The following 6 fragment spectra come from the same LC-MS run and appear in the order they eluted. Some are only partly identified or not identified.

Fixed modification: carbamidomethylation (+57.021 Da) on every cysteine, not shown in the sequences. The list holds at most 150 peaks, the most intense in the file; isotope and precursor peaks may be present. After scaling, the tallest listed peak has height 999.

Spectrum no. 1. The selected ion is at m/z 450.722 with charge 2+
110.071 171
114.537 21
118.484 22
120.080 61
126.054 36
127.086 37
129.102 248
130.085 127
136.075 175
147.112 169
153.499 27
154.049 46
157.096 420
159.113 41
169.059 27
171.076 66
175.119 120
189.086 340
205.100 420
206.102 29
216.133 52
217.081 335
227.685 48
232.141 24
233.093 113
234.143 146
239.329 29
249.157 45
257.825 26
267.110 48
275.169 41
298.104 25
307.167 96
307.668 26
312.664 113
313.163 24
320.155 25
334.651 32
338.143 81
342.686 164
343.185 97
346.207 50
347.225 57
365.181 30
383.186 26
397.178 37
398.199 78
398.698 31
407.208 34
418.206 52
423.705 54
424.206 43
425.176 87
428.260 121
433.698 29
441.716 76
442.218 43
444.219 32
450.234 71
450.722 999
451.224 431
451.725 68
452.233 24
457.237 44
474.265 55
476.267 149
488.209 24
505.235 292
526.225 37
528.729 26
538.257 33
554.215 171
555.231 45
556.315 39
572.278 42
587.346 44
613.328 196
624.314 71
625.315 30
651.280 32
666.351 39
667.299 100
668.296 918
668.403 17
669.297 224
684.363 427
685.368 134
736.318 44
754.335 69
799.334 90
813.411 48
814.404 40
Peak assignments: nothing assigned
Matches: unidentified
Measured neutral mass: 899.429 Da

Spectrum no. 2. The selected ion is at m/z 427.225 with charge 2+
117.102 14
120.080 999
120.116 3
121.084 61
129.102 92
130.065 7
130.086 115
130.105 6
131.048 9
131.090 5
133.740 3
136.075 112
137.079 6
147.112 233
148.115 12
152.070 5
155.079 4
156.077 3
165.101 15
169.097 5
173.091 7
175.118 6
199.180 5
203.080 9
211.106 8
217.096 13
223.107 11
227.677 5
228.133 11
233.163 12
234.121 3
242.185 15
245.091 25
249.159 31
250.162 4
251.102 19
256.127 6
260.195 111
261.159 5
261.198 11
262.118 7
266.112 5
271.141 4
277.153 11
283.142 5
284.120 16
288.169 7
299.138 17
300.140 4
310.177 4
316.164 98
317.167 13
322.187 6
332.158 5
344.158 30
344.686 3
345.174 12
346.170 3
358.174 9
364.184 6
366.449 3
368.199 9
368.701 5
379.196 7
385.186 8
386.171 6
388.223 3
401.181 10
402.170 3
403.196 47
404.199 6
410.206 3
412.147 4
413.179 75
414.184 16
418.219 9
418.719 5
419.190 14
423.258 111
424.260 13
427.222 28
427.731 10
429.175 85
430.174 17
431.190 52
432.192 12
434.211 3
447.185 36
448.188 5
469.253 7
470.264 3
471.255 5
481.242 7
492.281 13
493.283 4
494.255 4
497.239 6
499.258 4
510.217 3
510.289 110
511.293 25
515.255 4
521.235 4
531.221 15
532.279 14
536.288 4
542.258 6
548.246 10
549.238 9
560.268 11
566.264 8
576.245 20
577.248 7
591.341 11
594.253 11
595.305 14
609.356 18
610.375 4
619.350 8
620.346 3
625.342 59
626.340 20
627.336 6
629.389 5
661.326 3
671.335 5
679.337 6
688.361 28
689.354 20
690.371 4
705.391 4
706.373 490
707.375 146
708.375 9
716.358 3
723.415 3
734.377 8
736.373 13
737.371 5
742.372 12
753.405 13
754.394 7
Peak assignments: y1 +K = 147.11; y2 +I = 260.20; y3 +Y = 423.26; y6 +PAD = 706.37; b3 +FPA = 316.16; b4 +D = 431.19; b5 +Y = 594.25; y1-H2O = 129.10; y1-NH3 = 130.09; y2-H2O = 242.19; y6-H2O = 688.36; y6-H2O²⁺ = 344.69; y6-NH3²⁺ = 345.17; b4-H2O = 413.18; b5-H2O = 576.25; a3 = 288.17; a4 = 403.20; p-H2O²⁺ = 418.22; p²⁺ = 427.22; int(PA) = 169.10; int(YI-CO) = 249.16; int(YI) = 277.15; int(PADY) = 447.19; int(PADYI) = 560.27; imm F = 120.08; imm Y = 136.08; imm F 13C = 121.08; y1-H2O 13C = 130.11; y1-NH3 13C = 131.09; imm Y 13C = 137.08; y1 13C = 148.12; int(YI-CO) 13C = 250.16; y2 13C = 261.20; b3 13C = 317.17; a4 13C = 404.20; b4-H2O 13C = 414.18; p-H2O²⁺ 13C = 418.72; y3 13C = 424.26; b4 13C = 432.19; int(PADY) 13C = 448.19; b5-H2O 13C = 577.25; y6 13C = 707.38; y6 13C2 = 708.38
Matches: {"FPADYIK": "fair"}
Measured neutral mass: 852.435 Da

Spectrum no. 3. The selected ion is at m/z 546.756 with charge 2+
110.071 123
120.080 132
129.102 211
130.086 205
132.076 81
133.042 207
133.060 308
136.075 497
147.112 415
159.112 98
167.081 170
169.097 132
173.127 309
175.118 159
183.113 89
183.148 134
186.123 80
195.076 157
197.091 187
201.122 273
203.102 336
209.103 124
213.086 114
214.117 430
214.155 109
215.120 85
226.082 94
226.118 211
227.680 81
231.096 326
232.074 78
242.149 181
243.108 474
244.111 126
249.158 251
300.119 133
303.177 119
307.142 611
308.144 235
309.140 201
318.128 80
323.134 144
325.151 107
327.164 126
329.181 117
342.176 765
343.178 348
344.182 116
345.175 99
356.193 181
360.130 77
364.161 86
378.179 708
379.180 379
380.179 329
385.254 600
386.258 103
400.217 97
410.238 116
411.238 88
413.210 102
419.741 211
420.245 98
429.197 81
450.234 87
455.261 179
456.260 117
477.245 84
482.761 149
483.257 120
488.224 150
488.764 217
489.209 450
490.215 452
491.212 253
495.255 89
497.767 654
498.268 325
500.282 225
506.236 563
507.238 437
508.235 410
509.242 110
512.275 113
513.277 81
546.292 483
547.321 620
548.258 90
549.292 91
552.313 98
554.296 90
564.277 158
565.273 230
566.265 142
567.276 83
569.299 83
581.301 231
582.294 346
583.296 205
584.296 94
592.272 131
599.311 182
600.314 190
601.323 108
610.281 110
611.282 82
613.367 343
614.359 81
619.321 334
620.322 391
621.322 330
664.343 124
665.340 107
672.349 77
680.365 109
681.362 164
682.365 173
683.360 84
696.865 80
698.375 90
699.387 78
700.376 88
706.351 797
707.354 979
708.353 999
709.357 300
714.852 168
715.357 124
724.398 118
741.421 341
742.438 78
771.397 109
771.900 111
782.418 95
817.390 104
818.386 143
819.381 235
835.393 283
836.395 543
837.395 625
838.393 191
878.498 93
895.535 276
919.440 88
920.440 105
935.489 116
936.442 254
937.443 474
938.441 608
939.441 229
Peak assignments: nothing assigned
Matches: unknown
Measured neutral mass: 1091.497 Da

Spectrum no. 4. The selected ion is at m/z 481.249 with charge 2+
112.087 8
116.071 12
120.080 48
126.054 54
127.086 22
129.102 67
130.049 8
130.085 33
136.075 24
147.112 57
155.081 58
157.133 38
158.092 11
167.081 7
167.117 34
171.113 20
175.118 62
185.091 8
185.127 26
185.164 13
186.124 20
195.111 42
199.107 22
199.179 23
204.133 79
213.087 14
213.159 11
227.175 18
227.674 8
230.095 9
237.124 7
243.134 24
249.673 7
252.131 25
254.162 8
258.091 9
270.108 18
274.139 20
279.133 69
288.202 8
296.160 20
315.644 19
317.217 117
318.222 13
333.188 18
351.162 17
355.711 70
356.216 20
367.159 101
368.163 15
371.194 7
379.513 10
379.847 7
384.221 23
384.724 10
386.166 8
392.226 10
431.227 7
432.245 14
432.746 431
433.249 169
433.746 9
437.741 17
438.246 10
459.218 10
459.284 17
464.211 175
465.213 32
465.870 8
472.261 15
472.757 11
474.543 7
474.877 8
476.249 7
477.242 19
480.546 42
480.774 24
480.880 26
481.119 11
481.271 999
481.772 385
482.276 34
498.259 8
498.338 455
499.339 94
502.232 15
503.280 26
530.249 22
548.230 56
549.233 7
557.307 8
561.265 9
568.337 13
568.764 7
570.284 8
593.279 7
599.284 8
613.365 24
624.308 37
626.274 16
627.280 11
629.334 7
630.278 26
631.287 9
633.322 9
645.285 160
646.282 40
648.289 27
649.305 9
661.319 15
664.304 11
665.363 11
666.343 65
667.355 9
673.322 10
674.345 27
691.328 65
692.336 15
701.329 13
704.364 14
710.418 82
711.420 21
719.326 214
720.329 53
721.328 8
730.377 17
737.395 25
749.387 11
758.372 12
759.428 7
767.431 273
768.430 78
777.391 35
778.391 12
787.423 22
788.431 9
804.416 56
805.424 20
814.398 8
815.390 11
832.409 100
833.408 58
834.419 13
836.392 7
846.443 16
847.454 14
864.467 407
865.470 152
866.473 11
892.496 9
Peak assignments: nothing assigned
Matches: unassigned
Measured neutral mass: 960.483 Da

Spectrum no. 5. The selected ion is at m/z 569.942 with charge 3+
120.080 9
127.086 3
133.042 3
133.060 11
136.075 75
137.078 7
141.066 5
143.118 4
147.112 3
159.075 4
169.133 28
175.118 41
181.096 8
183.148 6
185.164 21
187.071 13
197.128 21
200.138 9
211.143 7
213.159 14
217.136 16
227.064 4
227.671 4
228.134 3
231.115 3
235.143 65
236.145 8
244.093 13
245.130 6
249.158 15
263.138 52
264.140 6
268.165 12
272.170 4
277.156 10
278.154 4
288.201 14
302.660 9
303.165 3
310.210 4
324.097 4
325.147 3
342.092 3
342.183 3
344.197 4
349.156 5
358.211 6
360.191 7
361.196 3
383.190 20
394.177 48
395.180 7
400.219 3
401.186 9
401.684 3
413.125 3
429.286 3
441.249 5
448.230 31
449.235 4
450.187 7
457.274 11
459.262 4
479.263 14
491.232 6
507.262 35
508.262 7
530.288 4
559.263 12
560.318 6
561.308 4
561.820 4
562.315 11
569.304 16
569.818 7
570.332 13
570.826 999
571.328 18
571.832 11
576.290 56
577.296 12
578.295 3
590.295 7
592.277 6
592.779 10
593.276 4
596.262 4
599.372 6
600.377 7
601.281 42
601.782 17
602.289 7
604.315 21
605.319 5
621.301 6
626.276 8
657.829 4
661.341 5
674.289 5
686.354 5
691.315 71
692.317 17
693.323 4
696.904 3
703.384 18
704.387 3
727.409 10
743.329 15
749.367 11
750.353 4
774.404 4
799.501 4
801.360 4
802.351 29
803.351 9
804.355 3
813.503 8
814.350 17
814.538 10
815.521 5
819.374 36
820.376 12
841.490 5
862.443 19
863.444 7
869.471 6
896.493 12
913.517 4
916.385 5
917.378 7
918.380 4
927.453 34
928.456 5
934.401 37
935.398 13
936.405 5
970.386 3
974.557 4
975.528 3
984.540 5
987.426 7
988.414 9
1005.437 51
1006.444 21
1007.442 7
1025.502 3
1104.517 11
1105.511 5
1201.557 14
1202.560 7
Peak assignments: y1 +R = 175.12; y2 +I = 288.20; y3 +C = 448.23; y4 +Q = 576.29; y5 +D = 691.32; y6 +Q = 819.37; y7 +D = 934.40; y8 +A = 1005.44; y10 +PV = 1201.56; y10²⁺ = 601.28; y11²⁺ +L = 657.83; b2 +YV = 263.14; b3 +M = 394.18; b4 +L = 507.26; b5 +P = 604.32; b6 +V = 703.38; y4-NH3 = 559.26; y5-NH3 = 674.29; y6-H2O = 801.36; y6-NH3 = 802.35; y6-H2O²⁺ = 401.19; y7-H2O = 916.39; y7-NH3 = 917.38; y8-H2O = 987.43; y8-NH3 = 988.41; y10-H2O²⁺ = 592.28; b2-H2O = 245.13; a2 = 235.14; int(AD-CO) = 159.08; int(PV-CO) = 169.13; int(LP-CO) = 183.15; int(AD) = 187.07; int(PV) = 197.13; int(LP) = 211.14; int(VM) = 231.12; int(DQ) = 244.09; int(PVA) = 268.17; int(LPV) = 310.21; int(MLP) = 342.18; int(VML) = 344.20; int(PVAD) = 383.19; int(VMLP) = 441.25; int(PVADQD) = 626.28; imm C(cam) = 133.04; imm Y = 136.08; imm Y 13C = 137.08; a2 13C = 236.15; b2 13C = 264.14; b3 13C = 395.18; y6-H2O²⁺ 13C = 401.68; y3 13C = 449.24; b4 13C = 508.26; y4 13C = 577.30; y4 13C2 = 578.30; y10²⁺ 13C = 601.78; y10²⁺ 13C2 = 602.29; b5 13C = 605.32; y5 13C = 692.32; y5 13C2 = 693.32; b6 13C = 704.39; y6-NH3 13C = 803.35; y6-NH3 13C2 = 804.36; y6 13C = 820.38; y7-NH3 13C = 918.38; y7 13C = 935.40; y7 13C2 = 936.41; y8 13C = 1006.44; y8 13C2 = 1007.44; y10 13C = 1202.56
Matches: {"YVMLPVADQDQCIR": "firm"}
PTMs: only the fixed ones
Molecular formula: C73H118N20O23S2
Calculated mass: 1706.8120 Da
Measured neutral mass: 1706.804 Da
Residues whose order the peaks leave open: Y1-V2

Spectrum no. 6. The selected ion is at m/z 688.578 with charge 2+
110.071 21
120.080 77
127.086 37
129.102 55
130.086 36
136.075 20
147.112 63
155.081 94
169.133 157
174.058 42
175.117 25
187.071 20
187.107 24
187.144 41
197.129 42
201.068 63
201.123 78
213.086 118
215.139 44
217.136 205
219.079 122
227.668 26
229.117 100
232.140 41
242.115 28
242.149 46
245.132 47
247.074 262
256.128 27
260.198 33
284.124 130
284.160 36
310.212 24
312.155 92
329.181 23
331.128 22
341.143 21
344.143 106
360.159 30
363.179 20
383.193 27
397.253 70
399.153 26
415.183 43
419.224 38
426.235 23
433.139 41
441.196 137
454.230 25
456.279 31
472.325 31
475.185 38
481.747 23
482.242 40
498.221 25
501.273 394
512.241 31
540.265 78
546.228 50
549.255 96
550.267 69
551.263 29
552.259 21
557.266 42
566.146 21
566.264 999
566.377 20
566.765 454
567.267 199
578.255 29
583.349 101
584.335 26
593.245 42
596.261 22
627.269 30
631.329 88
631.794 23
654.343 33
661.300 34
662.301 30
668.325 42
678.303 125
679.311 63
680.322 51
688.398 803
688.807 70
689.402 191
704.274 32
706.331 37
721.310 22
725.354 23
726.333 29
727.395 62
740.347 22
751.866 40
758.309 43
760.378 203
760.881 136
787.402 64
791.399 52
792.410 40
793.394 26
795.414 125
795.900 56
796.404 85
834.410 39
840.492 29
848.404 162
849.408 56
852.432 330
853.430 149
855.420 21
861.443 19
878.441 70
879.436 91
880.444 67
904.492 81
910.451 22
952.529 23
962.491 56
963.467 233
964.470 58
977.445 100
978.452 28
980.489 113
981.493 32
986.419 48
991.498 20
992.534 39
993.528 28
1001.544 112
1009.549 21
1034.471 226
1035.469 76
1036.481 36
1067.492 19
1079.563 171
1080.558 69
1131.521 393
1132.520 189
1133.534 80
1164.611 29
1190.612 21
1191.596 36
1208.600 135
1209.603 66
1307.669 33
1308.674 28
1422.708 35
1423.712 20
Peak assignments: nothing assigned
Matches: unidentified
Measured neutral mass: 1375.141 Da

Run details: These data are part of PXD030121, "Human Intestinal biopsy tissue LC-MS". The sample under study is from Homo sapiens. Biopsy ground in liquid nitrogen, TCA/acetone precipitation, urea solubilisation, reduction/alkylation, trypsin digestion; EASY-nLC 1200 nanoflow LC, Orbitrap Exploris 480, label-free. Experimental condition: material: colon biopsy tissue; clinical group: severe ulcerative colitis; treatment: none (no infliximab history). The proteins were cleaved with trypsin. Data were collected with HCD fragmentation on Orbitrap Exploris 480.